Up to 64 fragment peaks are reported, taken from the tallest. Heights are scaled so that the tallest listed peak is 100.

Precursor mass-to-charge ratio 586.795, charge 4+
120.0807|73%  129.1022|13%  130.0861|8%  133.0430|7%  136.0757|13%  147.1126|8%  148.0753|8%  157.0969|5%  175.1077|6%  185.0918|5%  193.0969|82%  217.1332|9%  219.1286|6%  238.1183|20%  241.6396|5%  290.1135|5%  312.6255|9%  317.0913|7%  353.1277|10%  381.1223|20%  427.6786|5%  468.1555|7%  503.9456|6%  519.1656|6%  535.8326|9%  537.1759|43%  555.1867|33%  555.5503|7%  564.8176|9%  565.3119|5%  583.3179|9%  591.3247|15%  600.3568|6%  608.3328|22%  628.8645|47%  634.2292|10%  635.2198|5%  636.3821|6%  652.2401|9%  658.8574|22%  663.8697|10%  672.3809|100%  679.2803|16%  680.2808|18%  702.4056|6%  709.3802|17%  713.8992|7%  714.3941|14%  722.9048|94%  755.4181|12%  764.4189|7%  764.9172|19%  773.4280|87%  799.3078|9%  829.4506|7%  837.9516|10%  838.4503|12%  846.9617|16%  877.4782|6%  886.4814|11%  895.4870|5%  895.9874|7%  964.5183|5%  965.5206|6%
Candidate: [+57.0215]-YC[+57.0215]SSPFTTSGELVRHVRYK
Est. probability: 90%
Modifications: carbamidomethylation on the N-terminus and carbamidomethylation on C2 | Intensity explained: 75% | Protein match: Transcriptional repressor CTCFL-like (LOC113503682, A0A7E5WLA4) | Protein positions: 243-261 | Precursor neutral mass: 2343.151 Da | Residues whose order the peaks leave open: Y1-C2, L12-R14, H15-Y18
Interpreted peaks:
120.0807|73%(imm(F))  129.1022|13%(y1-H2O)  130.0861|8%(y1-NH3)  133.0430|7%(imm(C(cam)))  136.0757|13%(imm(Y))  147.1126|8%(y1)  148.0753|8%(?)  157.0969|5%(internal SP-CO)  175.1077|6%(?)  185.0918|5%(internal SP)  193.0969|82%(a1)  217.1332|9%(?)  219.1286|6%(?)  238.1183|20%(?)  241.6396|5%(?)  290.1135|5%(?)  312.6255|9%(?)  317.0913|7%(?)  353.1277|10%(a2)  381.1223|20%(b2)  427.6786|5%(?)  468.1555|7%(b3)  503.9456|6%(?)  519.1656|6%(?)  535.8326|9%(y8^2)  537.1759|43%(b4-H2O)  555.1867|33%(b4)  555.5503|7%(?)  564.8176|9%(?)  565.3119|5%(?)  583.3179|9%(?)  591.3247|15%(?)  600.3568|6%(y9^2)  608.3328|22%(?)  628.8645|47%(y10^2)  634.2292|10%(b5-H2O)  635.2198|5%(?)  636.3821|6%(?)  652.2401|9%(b5)  658.8574|22%(?)  663.8697|10%(y11-NH3^2)  672.3809|100%(y11^2)  679.2803|16%(?)  680.2808|18%(?)  702.4056|6%(y5)  709.3802|17%(?)  713.8992|7%(y12-H2O^2)  714.3941|14%(y12-NH3^2)  722.9048|94%(y12^2)  755.4181|12%(?)  764.4189|7%(y13-H2O^2)  764.9172|19%(y13-NH3^2)  773.4280|87%(y13^2)  799.3078|9%(b6)  829.4506|7%(?)  837.9516|10%(y14-H2O^2)  838.4503|12%(y14-NH3^2)  846.9617|16%(y14^2)  877.4782|6%(?)  886.4814|11%(y15-H2O^2)  895.4870|5%(y15^2)  895.9874|7%(y15^2 13C)  964.5183|5%(?)  965.5206|6%(?)

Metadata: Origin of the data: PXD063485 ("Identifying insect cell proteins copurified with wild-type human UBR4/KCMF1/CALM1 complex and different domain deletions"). Species of origin: Trichoplusia ni. Sample details: strain: High Five cells; material: purified recombinant human UBR4/KCMF1/CALM1 complex with copurified insect proteins; extract: HisTrap affinity and size-exclusion purification. The proteins were cleaved with trypsin. The mass spectrometer used was Orbitrap Exploris 480, with HCD as the fragmentation method.